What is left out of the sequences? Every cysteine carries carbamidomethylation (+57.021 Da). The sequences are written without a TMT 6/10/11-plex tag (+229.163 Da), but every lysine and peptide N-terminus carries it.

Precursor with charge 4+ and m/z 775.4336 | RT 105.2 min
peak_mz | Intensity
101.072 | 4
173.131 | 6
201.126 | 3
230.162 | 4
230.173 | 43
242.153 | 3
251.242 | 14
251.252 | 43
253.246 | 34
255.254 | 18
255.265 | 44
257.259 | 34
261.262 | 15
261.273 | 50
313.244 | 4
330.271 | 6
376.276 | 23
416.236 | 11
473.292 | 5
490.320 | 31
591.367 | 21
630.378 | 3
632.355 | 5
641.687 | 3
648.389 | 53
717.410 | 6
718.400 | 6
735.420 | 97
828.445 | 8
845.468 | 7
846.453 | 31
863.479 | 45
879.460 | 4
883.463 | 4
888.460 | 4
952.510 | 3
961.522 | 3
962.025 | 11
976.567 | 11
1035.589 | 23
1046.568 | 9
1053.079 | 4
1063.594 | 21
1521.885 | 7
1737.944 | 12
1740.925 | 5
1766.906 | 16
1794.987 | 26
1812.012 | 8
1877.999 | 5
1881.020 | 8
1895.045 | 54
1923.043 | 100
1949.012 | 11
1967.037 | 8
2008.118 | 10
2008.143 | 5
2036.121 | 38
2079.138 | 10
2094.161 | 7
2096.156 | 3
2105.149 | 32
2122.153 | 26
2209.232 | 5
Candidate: ADKFDKESEGQISLQSGTNK
Match probability: 99%
Modifications: only the fixed ones
Theoretical neutral mass: 3097.7067 Da
Precursor mass error: -0.4 ppm
Stretches of unproven order: A1-D2, K3-D5, K6-E7, S8-G10
Peak annotations: 101.072 (immonium Q), 376.276 (y1), 416.236 (b2), 473.292 (y2-NH3), 490.320 (y2), 591.367 (y3), 630.378 (y4-H2O), 641.687 (b11^3), 648.389 (y4), 717.410 (y5-H2O), 718.400 (y5-NH3), 735.420 (y5), 845.468 (y6-H2O), 846.453 (y6-NH3), 863.479 (y6), 962.025 (b11^2), 976.567 (y7), 1035.589 (b5), 1046.568 (y8-NH3), 1053.079 (b13-H2O^2), 1063.594 (y8), 1521.885 (b7), 1794.987 (b10), 1895.045 (a11), 1923.043 (b11), 2008.143 (a12), 2036.121 (b12), 2105.149 (b13-H2O)

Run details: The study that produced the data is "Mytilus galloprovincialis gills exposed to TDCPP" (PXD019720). Species: Mytilus galloprovincialis. Sample details: run type: fraction series; material: gills; mixed conditions: control, solvent control (acetone) and TDCPP 10 µg/L at 7 and 28 days; extract: high pH reversed-phase peptide fraction; fraction: fraction 5. Digestion enzyme: trypsin. The peptides were measured on LTQ Orbitrap Elite.